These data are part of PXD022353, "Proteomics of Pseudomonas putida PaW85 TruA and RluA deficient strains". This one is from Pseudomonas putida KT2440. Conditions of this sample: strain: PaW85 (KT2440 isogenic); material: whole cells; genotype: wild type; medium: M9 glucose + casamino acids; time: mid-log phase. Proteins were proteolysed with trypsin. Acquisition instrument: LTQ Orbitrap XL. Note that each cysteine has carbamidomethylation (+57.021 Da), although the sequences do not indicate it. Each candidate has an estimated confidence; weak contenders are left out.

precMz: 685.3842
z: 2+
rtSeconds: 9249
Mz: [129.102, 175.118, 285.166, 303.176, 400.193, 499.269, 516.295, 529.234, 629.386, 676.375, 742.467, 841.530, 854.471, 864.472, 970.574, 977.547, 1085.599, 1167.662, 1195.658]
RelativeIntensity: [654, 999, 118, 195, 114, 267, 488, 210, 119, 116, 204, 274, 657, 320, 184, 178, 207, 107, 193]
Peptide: AGRDEVLLPLMR
Estimated probability: 0.99
Elemental formula: C59H104N18O17S | Precursor mass error: -0.7 ppm | Source protein: Adenylosuccinate lyase (purB, Q88FR7) | Residues: 137-148 | Organism: Pseudomonas putida | Order not shown by the fragments: A1-R3, P9-M11
Peaks accounted for: y1 at 175.118, b3 at 285.166, b4 at 400.193, y4-NH3 at 499.269, y4 at 516.295, b5 at 529.234, precursor-H2O^2 at 676.375, y6 at 742.467, y7 at 841.530, b8 at 854.471, y8 at 970.574, y9 at 1085.599, b11 at 1195.658